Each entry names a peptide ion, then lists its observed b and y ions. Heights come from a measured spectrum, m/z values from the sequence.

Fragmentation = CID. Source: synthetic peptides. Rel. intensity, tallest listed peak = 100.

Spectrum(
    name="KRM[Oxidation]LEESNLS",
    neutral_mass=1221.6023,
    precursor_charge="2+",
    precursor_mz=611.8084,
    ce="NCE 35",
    ms2=[(219.134, 2, "y2+"), (402.208, 2, "b6++"), (420.209, 2, "y4+"), (432.239, 1, "b3+"), (445.724, 3, "b7++"), (502.745, 20, "b8++"), (545.323, 37, "b4+"), (547.761, 2, "y9++"), (549.251, 2, "y5+"), (559.287, 100, "b9++"), (674.365, 8, "b5+"), (803.408, 8, "b6+"), (890.440, 2, "b7+"), (1004.483, 1, "b8+"), (1094.515, 2, "y9+")]
)

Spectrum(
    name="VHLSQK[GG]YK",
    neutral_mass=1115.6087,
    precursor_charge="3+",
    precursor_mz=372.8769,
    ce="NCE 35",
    ms2=[(147.113, 6, "y1+"), (219.129, 5, "b4++"), (237.135, 30, "b2+"), (276.661, 18, "y3++"), (283.158, 10, "b5++"), (310.176, 97, "y2+"), (340.690, 6, "y4++"), (350.219, 18, "b3+"), (384.206, 4, "y5++"), (404.227, 100, "b6++"), (437.251, 9, "b4+"), (440.748, 37, "y6++"), (485.759, 16, "b7++"), (509.277, 18, "y7++"), (552.314, 52, "y3+"), (565.309, 14, "b5+"), (680.373, 2, "y4+"), (767.405, 1, "y5+")]
)

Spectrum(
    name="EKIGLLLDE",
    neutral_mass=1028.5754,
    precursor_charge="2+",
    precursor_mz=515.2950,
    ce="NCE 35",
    ms2=[(148.060, 7, "y1+"), (258.145, 3, "b2+"), (263.087, 87, "y2+"), (371.229, 7, "b3+"), (376.171, 70, "y3+"), (384.255, 3, "b7++"), (428.250, 4, "b4+"), (441.768, 13, "b8++"), (450.774, 1, "y8++"), (489.255, 100, "y4+"), (541.334, 10, "b5+"), (602.340, 7, "y5+"), (654.419, 12, "b6+"), (659.361, 38, "y6+"), (767.503, 19, "b7+"), (772.445, 93, "y7+"), (882.529, 19, "b8+")]
)